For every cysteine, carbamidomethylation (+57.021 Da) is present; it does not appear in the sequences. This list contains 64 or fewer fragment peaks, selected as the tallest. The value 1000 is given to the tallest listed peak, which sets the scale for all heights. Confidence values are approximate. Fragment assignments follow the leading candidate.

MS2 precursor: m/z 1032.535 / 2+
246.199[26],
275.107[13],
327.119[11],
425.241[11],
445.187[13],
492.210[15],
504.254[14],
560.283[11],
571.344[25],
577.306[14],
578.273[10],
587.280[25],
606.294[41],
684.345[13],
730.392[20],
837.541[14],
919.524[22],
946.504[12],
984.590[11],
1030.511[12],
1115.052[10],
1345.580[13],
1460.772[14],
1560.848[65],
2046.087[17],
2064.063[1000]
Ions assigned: b5 at 504.254, y5 at 571.344, b6-H2O at 587.280, b7-H2O at 684.345, y13 2+ at 730.392, y8 at 919.524, y17 2+ at 946.504, b10 at 1030.511, y14 at 1560.848, parent at 2064.063
ID: GDAFITPQTVN[+0.9840]GYKPEVVK
Estimated confidence: 85%
Alternatives: none close
Mods: deamidation on N11; Elemental formula: C94H146N22O30; Monoisotopic mass: 2063.0575 Da; Share of listed intensity explained: 83%; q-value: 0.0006; Protein: TonB-dependent receptor (CCNA_00338, A0A0H3C5N1); Organism: Caulobacter vibrioides; Residues whose order the peaks leave open: G1-D2, A3-I5, P7-V10, G12-K14, P15-K19

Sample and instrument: Sampled organism(s): Caulobacter vibrioides NA1000. Conditions of this sample: strain: NA1000; medium: PYE. The proteins underwent trypsin digestion. The experiment used timsTOF Pro as its mass spectrometer.